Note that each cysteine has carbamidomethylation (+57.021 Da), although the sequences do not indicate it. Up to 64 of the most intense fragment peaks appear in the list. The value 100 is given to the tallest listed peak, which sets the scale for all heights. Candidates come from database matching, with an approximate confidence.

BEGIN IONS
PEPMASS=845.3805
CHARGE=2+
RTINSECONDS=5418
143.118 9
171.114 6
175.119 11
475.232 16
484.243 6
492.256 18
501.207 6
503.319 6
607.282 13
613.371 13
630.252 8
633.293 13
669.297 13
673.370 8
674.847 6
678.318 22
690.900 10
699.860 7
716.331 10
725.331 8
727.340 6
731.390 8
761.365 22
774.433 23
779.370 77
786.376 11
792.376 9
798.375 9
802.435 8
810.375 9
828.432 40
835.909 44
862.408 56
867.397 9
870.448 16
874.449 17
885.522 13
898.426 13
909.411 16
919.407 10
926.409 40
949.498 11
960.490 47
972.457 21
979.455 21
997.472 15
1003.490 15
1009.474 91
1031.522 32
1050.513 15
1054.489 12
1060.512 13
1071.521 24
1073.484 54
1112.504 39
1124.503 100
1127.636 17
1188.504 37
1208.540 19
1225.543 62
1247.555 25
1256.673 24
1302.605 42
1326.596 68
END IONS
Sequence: AVETTDFM[+15.9949]TADW[+31.9898]VR 0.90
Molecular formula: C72H108N18O27S | Monoisotopic mass: 1688.7352 Da | Mass error: +6.7 ppm | Intensity explained: 44% | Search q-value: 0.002 | Precursor neutral mass: 1688.746 Da | Stretches of unproven order: A1-V2, E3-T5, W12-V13
Peaks accounted for:
| m/z | ion |
|---|---|
| 143.12 | a2 |
| 171.11 | b2 |
| 175.12 | y1 |
| 475.23 | y3-NH3 |
| 484.24 | b5-H2O |
| 492.26 | y3 |
| 607.28 | y4 |
| 678.32 | y5 |
| 761.37 | y6-H2O |
| 779.37 | y6 |
| 862.41 | y7-CH4SO |
| 926.41 | y7 |
| 1009.47 | y8-CH4SO |
| 1073.48 | y8 |
| 1124.50 | y9-CH4SO |
| 1188.50 | y9 |
| 1326.60 | y11-CH4SO |

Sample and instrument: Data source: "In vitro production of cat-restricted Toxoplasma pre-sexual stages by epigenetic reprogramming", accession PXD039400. The study covers Homo sapiens and Toxoplasma gondii RH. The sample: strain: RH AP2XII-1 mAID / AP2XI-2 mAID; material: infected human foreskin fibroblast cells; genotype: AP2XII-1 and AP2XI-2 conditional double knockdown (auxin-inducible degron); treatment: indole-3-acetic acid (AP2 depletion); time: 48 h; medium: DMEM with 10% fetal bovine serum. Proteolytic enzyme: trypsin. Analysis was carried out on Q Exactive HF.